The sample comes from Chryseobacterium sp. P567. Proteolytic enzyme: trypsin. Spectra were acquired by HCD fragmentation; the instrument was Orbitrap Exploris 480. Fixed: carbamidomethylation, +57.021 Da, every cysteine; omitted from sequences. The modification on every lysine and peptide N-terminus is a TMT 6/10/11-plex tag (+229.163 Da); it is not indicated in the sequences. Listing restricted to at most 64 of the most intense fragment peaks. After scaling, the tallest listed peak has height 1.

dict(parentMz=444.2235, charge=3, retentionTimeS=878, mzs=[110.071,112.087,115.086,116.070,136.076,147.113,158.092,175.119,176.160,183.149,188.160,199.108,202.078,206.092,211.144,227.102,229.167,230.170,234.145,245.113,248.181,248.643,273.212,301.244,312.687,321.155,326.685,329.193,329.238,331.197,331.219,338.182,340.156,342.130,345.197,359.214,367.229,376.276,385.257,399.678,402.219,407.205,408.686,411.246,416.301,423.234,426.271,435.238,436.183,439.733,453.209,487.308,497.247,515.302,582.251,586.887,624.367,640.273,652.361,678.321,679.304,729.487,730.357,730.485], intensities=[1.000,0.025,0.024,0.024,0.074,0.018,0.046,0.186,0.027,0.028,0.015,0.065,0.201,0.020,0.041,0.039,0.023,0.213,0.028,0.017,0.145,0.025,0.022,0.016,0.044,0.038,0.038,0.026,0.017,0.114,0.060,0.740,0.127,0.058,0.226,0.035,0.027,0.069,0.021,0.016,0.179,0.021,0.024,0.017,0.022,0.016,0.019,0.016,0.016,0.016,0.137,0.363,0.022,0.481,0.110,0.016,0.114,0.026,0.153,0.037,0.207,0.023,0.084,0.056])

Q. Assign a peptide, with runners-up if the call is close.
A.
1) N[Deamidated]GIHPEN[Deamidated]YR (confidence 99%)

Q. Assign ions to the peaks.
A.
immonium H 110.07
y2 338.18
b3 515.30
a3 487.31
b1 345.20
intact tag 230.17
y5 679.30
y1 175.12
b2 402.22
b4 652.36
y3 453.21
y5(2+) 340.16
a4 624.37
y4 582.25
immonium Y 136.08
internal-PE-28 199.11
internal-PEN[Deamidated] 342.13
y1-17 158.09
internal-PE 227.10
y2-17 321.16
b4(2+) 326.69
immonium R-17 112.09
y6(2+) 408.69
b7(2+) 497.25
b6(2+) 439.73
y3-17 436.18
y6-18(2+) 399.68

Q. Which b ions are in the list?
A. b1, b2, b3, b4, b6 and b7.

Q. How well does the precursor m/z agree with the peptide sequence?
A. Calculated m/z: 444.2245; error: -2.2 ppm.

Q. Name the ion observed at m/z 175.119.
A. Ion y1 is the peak at m/z 175.119: the last residue (R), charge 1+.

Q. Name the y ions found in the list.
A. y1, y2, y3, y4, y5 and y6.